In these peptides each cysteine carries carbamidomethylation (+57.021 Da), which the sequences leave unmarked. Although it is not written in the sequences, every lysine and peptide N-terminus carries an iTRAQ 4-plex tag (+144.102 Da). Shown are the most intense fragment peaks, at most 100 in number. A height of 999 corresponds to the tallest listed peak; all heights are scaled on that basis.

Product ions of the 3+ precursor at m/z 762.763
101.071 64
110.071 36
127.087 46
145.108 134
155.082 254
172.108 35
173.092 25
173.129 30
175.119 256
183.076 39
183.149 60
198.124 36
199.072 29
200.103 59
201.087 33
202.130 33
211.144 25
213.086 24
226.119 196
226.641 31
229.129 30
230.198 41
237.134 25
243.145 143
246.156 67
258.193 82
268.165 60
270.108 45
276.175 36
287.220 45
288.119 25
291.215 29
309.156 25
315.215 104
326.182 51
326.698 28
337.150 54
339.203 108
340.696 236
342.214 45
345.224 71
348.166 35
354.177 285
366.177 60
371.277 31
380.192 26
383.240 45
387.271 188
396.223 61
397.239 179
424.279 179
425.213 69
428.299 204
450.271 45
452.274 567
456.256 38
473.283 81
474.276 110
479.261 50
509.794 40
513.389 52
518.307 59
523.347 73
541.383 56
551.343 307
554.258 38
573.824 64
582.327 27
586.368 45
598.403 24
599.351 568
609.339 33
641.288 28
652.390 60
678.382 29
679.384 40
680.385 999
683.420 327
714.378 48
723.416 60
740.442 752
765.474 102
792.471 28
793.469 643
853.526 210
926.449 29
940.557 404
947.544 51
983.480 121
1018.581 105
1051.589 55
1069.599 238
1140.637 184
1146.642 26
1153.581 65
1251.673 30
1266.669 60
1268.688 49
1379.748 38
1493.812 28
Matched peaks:
- y1+, 175.119
- y2+, 246.156
- y3+, 345.224
- y4+, 473.283
- y5+, 586.368
- y6+, 683.420
- y6++, 342.214
- y7+, 740.442
- y8+, 853.526
- y9+, 940.557
- y10+, 1069.599
- y11+, 1140.637
- y12+, 1268.688
- y15+, 1493.812
- b1+, 202.130
- b2+, 315.215
- b3+, 452.274
- b3++, 226.641
- b4+, 551.343
- b4++, 276.175
- b5+, 680.385
- b5++, 340.696
- b6+, 793.469
- b6++, 397.239
- b8+, 947.544
- b8++, 474.276
- b9+, 1018.581
- b9++, 509.794
- b10+, 1146.642
- b10++, 573.824
- b11++, 609.339
- y2-NH3+, 229.129
- y4-NH3+, 456.256
- y7-NH3+, 723.416
- y10-H2O+, 1051.589
- y12-NH3+, 1251.673
- a2+, 287.220
- a3+, 424.279
- a4+, 523.347
- a5+, 652.390
- a6+, 765.474
- PG-CO internal, 127.087
- PG internal, 155.082
- AQ-CO internal, 172.108
- AE-CO internal, 173.092
- AE-H2O internal, 183.076
- IP-CO internal, 183.149
- AQ internal, 200.103
- AE internal, 201.087
- IP internal, 211.144
- PGA internal, 226.119
- HV internal, 237.134
- IPG internal, 268.165
- AES-H2O internal, 270.108
- AES internal, 288.119
- PLQ internal, 339.203
- HVE-H2O internal, 348.166
- PGAQ internal, 354.177
- HVE internal, 366.177
- GPLQ internal, 396.223
- PGAQA internal, 425.213
- IHVE internal, 479.261
- PGAQAE internal, 554.258
- imm(Q), 101.071
- imm(H), 110.071
- cleaved tag, 145.108
Peptide call: GIHVEIPGAQAESLGPLQVAR 99%
Calculated monoisotopic mass: 2285.2614 Da
Share of listed intensity explained: 79%
Cleavages seen: 19 of 20

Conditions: This one is from Mus musculus. Recorded for this sample: material: sperm; itraq mix: Cmtm4 knockout and wild type. Proteolysis: trypsin. The peptides were measured on Q Exactive.